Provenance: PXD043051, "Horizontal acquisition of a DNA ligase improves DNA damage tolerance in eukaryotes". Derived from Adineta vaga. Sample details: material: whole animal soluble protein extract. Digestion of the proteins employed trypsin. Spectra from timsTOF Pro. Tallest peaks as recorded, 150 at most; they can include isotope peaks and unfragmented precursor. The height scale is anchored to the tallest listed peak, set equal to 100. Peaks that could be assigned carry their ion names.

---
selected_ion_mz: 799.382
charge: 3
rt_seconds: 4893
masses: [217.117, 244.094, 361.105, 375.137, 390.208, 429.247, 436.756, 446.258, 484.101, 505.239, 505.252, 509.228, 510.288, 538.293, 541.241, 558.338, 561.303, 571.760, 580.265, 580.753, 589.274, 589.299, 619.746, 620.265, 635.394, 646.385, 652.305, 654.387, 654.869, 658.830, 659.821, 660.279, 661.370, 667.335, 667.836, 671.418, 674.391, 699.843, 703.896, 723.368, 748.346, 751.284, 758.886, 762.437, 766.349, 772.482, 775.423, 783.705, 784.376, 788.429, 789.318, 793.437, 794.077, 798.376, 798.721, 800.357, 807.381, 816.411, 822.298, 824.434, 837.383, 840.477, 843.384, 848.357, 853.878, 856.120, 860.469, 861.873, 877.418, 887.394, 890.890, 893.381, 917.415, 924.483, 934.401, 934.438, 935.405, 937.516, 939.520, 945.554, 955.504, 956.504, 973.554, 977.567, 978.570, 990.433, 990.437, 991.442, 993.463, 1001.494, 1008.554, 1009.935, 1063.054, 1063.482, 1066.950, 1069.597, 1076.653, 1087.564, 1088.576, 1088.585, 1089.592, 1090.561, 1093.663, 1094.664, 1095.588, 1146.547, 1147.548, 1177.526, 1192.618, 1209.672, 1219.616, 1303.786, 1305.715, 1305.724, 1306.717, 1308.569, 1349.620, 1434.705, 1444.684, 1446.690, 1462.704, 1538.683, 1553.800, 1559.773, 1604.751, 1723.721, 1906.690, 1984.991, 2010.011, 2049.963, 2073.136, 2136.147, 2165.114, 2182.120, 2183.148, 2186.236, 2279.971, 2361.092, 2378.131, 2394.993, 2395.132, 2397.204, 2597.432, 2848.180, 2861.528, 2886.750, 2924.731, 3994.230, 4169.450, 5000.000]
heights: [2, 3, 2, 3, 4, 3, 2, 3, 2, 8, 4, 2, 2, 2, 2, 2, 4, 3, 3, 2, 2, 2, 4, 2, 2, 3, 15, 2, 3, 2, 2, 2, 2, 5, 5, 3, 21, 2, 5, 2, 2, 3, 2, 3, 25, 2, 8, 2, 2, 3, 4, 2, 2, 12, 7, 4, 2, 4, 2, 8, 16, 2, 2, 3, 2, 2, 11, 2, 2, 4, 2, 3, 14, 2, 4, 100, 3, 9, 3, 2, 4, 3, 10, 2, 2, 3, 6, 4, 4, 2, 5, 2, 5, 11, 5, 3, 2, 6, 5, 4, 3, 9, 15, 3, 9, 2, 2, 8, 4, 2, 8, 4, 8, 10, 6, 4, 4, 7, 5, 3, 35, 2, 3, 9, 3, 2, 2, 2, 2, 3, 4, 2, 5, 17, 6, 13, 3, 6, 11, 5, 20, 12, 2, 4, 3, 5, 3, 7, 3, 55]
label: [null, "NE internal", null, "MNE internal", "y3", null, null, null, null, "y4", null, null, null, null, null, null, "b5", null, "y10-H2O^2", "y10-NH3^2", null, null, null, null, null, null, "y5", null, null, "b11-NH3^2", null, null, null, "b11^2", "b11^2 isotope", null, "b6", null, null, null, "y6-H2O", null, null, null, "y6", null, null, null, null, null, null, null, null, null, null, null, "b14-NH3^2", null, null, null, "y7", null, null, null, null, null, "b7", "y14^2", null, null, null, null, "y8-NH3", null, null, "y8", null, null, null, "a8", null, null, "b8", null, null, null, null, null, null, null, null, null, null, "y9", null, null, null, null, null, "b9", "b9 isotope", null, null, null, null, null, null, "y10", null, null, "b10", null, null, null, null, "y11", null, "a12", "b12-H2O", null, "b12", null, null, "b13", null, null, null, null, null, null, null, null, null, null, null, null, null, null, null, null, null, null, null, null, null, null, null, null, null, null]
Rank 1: IKFDGIWIDMNEPANFDTNR
ID confidence: secure, 99%
Also possible: -
Elemental formula: C107H158N28O33S
Theoretical neutral mass: 2395.1267 Da
Neutral mass: 2395.124 Da